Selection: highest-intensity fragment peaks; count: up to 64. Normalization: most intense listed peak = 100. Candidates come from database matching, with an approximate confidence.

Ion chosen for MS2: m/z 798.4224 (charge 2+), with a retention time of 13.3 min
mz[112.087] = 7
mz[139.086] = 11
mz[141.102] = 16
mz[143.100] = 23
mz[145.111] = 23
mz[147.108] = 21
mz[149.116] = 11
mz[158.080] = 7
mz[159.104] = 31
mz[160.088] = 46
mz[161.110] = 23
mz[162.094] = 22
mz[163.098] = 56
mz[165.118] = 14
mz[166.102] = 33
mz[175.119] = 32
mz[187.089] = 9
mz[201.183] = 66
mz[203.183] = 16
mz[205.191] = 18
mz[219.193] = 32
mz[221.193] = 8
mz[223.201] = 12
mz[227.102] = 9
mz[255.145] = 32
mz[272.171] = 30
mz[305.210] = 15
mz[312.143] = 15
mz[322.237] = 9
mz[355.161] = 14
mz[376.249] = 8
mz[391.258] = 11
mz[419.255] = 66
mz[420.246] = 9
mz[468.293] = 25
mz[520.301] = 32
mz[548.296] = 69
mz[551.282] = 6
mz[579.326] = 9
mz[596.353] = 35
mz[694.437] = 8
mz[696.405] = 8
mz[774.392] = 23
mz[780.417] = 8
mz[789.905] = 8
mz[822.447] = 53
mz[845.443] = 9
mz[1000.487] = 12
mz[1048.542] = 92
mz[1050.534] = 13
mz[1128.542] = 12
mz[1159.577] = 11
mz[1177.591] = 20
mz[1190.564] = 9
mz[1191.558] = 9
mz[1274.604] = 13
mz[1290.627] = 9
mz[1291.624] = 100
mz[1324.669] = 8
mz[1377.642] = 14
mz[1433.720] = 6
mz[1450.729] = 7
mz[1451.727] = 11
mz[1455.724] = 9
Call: [iTRAQ8plex]-NEPEPEQPVPR, 99%
Precursor error: +2.8 ppm
Share of listed intensity explained: 44%
Cleavages seen: 7 of 10
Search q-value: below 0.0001
Precursor neutral mass: 1594.830 Da
Order taken from the database: P3-E4, P5-E6, P8-V9
Identified fragments:
ion	m/z
y1+ +R	175.119
y2+ +P	272.171
y4+ +PV	468.293
y5+ +Q	596.353
y7+ +PE	822.447
y9+ +PE	1048.542
y10+ +E	1177.591
b1+ +[iTRAQ8plex]-N	419.255
b2+ +E	548.296
b4+ +PE	774.392
b6+ +PE	1000.487
b7+ +Q	1128.542
b9+ +PV	1324.669
y2-NH3+	255.145
y5-NH3+	579.326
y10-H2O+	1159.577
a1+	391.258
a2+	520.301
p-NH3++	789.905
EP internal	227.102
PEQ internal	355.161
PEQPV internal	551.282
imm(R-NH3)	112.087

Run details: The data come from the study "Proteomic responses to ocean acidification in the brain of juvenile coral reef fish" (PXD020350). Sample species: Acanthochromis polyacanthus. Experimental condition: material: whole brain; time: juvenile, 5 weeks old; extract: protein, tryptic peptides, SCX fractionated; mixed channels: control and elevated CO2 (short-term, long-term, inter-generational) for sensitive and tolerant parental phenotypes. The protein sample was treated with trypsin for digestion. Recorded on Q Exactive HF.